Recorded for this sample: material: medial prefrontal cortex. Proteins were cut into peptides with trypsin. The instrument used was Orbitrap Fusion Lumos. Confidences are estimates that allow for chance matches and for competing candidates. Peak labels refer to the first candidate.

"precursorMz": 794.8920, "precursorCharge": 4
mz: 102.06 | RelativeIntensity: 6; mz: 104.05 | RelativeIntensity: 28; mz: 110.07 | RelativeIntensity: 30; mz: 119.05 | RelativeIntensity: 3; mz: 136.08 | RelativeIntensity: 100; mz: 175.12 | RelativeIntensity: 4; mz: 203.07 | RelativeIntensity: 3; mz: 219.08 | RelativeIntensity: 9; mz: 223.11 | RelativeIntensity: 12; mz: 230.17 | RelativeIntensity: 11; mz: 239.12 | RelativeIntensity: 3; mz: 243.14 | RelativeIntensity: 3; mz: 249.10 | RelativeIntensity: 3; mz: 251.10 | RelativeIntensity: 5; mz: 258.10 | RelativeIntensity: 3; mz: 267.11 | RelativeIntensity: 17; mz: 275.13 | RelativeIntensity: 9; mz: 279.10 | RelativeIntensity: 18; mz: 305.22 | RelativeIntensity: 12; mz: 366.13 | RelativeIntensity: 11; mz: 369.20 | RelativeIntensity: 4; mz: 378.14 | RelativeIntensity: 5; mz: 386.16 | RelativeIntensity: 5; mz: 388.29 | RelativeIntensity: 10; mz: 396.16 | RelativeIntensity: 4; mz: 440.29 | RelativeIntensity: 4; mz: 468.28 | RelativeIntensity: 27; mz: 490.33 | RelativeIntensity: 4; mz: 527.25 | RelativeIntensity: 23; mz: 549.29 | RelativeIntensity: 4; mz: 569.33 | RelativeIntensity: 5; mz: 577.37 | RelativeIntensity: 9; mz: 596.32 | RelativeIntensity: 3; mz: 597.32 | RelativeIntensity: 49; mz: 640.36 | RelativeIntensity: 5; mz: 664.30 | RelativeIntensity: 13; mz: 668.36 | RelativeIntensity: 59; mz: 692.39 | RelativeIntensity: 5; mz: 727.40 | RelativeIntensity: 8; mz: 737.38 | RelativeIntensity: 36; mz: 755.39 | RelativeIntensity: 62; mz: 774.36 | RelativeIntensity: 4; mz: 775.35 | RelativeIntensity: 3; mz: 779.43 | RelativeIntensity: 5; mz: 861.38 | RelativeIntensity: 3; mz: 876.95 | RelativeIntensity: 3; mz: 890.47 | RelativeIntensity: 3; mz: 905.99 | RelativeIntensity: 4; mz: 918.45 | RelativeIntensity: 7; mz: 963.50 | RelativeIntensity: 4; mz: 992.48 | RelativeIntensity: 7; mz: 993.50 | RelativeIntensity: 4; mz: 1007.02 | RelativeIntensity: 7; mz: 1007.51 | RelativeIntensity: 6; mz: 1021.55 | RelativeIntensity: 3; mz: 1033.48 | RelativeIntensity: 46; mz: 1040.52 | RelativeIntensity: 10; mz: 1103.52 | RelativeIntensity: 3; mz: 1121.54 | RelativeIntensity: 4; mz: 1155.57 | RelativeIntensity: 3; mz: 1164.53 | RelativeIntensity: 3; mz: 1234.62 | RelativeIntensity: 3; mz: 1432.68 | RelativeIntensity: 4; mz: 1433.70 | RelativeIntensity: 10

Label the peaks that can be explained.
527.25	y4
664.30	y5 +H
992.48	y8 +SLQ
1234.62	y10 +LE
905.99	y13++ +SGK[TMTpro]
963.50	y14++ +D
1007.02	y15++ +S
468.28	b1 +[TMTpro]-Y
597.32	b2 +E
668.36	b3 +A
755.39	b4 +S
918.45	b5 +Y
1033.48	b6 +D
1164.53	b7 +M
243.14	y2-H2O
774.36	y6-H2O
775.35	y6-NH3
1103.52	y9-H2O
737.38	b4-H2O
440.29	a1
569.33	a2
640.36	a3
727.40	a4
203.07	SD internal
219.08	MS internal
223.11	SY-CO internal
239.12	HE-CO internal
249.10	HE-H2O internal
251.10	SY internal
267.11	HE internal
275.13	HH internal
279.10	YD internal
366.13	SYD internal
378.14	HEE-H2O internal
396.16	HEE internal
490.33	GK[TMTpro] internal
577.37	SGK[TMTpro] internal
692.39	DSGK[TMTpro] internal
102.06	immonium E
104.05	immonium M
110.07	immonium H
136.08	immonium Y
305.22	intact tag

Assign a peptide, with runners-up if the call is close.
[TMTpro]-YEASYDMSDSGK[TMTpro]LESLQHHEEL (0.99)

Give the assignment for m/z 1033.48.
m/z 1033.48 corresponds to b6, i.e. the first 6 residues (YEASYD), charge 1+.

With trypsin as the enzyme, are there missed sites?
1 missed: after K12.